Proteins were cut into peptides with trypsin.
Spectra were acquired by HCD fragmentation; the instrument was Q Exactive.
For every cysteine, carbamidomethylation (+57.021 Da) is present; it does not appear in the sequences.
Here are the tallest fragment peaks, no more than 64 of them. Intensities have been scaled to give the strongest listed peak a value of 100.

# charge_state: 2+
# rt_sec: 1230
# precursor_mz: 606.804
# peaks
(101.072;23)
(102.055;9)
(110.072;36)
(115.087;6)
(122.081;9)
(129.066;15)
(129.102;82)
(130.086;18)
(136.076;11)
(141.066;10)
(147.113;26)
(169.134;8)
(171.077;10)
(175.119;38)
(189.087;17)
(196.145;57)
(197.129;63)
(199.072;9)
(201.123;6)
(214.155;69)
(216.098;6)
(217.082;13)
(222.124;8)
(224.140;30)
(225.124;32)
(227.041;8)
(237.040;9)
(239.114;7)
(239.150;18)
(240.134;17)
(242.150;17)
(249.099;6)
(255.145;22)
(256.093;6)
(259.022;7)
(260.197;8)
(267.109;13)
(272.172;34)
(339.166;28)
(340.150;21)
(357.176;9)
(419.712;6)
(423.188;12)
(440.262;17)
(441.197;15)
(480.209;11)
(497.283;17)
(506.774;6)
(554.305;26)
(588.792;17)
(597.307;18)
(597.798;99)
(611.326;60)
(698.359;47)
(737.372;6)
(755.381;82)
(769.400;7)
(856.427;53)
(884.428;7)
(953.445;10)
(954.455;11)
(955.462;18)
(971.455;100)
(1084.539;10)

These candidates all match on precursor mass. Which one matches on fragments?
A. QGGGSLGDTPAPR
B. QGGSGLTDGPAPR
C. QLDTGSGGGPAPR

C, that is, QLDTGSGGGPAPR. Matching b and y ions: 5 for A, 6 for B and 13 for C.

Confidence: near certain, 99%
Explained peaks: y11 = 971.455, prec-H2O++ = 597.798, y9 = 755.381, a2 = 214.155, y7 = 611.326, y10 = 856.427, y8 = 698.359, y1 = 175.119, y2 = 272.172, b2-NH3 = 225.124, b2-H2O = 224.140, b3-H2O = 339.166, y6 = 554.305, a1 = 101.072, y2-NH3 = 255.145, b3-NH3 = 340.150, b2 = 242.150, int(DT-CO) = 189.087, y5 = 497.283, y4 = 440.262, b4-NH3 = 441.197, int(DT) = 217.082, y11-H2O isotope = 954.455, y12 = 1084.539, y11-H2O = 953.445, int(DT-H2O) = 199.072, b3 = 357.176, y10-H2O++ = 419.712, y9-H2O = 737.372